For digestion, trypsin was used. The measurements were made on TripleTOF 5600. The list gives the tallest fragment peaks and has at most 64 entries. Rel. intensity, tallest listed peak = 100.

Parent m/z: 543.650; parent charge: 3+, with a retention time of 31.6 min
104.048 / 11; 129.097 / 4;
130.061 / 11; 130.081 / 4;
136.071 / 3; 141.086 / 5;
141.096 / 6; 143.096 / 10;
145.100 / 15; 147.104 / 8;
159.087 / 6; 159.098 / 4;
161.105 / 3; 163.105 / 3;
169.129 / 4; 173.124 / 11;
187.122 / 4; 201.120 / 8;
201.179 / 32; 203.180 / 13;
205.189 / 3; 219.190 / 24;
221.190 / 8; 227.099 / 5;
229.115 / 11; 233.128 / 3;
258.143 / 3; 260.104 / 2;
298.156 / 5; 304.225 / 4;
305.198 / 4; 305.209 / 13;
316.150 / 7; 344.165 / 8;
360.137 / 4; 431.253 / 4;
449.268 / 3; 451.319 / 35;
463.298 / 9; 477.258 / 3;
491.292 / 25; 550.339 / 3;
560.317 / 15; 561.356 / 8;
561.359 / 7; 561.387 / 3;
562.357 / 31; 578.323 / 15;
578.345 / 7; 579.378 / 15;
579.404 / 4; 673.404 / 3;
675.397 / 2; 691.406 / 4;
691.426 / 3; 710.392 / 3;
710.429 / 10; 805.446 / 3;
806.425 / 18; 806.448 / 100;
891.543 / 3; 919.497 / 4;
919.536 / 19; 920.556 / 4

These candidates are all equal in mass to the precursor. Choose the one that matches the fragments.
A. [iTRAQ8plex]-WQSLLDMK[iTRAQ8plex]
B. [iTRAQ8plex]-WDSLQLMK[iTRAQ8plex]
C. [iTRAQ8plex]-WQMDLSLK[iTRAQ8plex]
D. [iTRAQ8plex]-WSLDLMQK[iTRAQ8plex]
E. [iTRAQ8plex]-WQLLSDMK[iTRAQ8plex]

Pick D, [iTRAQ8plex]-WSLDLMQK[iTRAQ8plex].

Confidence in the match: 0.99
Fragment ions: 316.150 internal-SLD | 451.319 y1 | 463.298 a1 | 491.292 b1 | 560.317 b2-H2O | 562.357 y2-NH3 | 578.323 b2 | 579.378 y2 | 673.404 b3-H2O | 691.406 b3 | 710.429 y3 | 806.425 b4